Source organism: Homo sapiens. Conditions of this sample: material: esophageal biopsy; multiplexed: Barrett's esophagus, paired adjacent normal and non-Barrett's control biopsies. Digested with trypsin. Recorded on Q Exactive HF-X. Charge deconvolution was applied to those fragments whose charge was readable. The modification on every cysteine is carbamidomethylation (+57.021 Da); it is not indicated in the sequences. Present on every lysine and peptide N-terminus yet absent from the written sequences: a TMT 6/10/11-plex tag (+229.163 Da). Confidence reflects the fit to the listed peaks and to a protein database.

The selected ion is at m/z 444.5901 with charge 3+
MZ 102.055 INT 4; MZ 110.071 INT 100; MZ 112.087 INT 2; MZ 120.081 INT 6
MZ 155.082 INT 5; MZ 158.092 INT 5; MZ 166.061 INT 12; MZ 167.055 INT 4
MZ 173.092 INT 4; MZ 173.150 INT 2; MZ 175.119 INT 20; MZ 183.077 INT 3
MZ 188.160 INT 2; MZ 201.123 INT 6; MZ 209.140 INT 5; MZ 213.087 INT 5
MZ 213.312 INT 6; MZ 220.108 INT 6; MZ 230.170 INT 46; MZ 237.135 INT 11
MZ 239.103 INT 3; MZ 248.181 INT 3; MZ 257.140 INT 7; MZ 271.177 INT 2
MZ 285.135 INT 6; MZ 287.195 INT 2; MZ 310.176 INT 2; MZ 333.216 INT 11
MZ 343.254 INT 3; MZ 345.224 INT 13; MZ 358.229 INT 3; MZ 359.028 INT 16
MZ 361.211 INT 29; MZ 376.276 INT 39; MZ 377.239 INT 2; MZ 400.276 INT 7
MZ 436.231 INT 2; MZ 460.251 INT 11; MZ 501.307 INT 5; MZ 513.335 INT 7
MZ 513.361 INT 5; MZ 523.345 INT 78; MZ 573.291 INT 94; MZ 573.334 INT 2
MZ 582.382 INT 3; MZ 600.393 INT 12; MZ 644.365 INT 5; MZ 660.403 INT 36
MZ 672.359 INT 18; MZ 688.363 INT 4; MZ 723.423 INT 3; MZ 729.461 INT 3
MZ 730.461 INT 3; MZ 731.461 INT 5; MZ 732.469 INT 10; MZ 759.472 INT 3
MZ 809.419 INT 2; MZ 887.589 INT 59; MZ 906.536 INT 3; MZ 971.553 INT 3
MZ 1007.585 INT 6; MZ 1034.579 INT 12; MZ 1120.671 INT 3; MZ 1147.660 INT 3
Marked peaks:
- 376.276: y1 +K
- 523.345: y2 +F
- 660.403: y3 +H
- 759.472: y4 +V
- 971.553: y6 +PD
- 361.211: b1 +M
- 573.291: b3 +PD
- 672.359: b4 +V
- 809.419: b5 +H
- 333.216: a1
- 644.365: a4
- 209.140: VH-CO internal
- 213.087: PD internal
- 237.135: VH internal
- 257.140: HF-CO internal
- 285.135: HF internal
- 110.071: immonium H
- 120.081: immonium F
- 230.170: tag ion
Suggested sequence: MPDVHFK (very high)
Modifications: only the fixed ones | Chemical formula: C56[13C]8H100N12[15N]2O14S | Calculated monoisotopic mass: 1330.7473 Da | Cleavages seen: 5 of 6